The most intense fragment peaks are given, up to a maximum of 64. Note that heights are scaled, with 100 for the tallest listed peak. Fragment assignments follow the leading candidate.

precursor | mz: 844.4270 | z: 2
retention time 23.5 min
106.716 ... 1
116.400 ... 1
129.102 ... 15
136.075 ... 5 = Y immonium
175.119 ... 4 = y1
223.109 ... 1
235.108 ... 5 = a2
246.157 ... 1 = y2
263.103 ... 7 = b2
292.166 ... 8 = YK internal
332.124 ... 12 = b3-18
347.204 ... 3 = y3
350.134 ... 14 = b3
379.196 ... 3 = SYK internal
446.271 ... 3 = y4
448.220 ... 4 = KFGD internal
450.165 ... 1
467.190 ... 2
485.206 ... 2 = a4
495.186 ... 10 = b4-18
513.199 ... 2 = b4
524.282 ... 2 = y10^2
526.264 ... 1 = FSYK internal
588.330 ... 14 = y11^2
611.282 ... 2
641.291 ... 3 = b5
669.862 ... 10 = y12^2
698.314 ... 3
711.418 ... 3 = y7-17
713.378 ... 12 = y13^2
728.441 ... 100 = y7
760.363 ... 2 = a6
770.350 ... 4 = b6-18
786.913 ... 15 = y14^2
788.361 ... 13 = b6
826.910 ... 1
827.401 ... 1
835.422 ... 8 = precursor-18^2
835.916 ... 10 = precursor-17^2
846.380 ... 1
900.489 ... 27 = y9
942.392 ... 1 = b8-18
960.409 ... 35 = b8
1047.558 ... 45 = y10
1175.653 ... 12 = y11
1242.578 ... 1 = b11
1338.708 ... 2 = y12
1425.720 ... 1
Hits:
  DFSYKFGDPGKVTAR | 0.99
Modifications: none | Calculated mass: 1686.8366 Da | Intensity explained: 93% | Backbone bonds with an ion: 11 of 14 | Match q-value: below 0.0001 | Protein match: Peptidase M16 domain protein (Amuc_0576, B2UPD6) | Location: 475-489 | Protein's organism: Akkermansia muciniphila | Precursor neutral mass: 1686.839 Da | Stretches of unproven order: G7-D8, P9-K11

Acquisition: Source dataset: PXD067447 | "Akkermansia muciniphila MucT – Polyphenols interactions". The sample was obtained from Akkermansia muciniphila ATCC BAA-835. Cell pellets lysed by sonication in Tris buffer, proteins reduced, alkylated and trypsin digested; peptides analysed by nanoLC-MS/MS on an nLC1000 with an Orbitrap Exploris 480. Recorded for this sample: strain: MucT (ATCC BAA-835); material: cells; medium: basal medium; treatment: vehicle control; time: 12 h. The peptides come from proteins digested with trypsin. The fragmentation method was HCD, and the measurements were made on Orbitrap Exploris 480.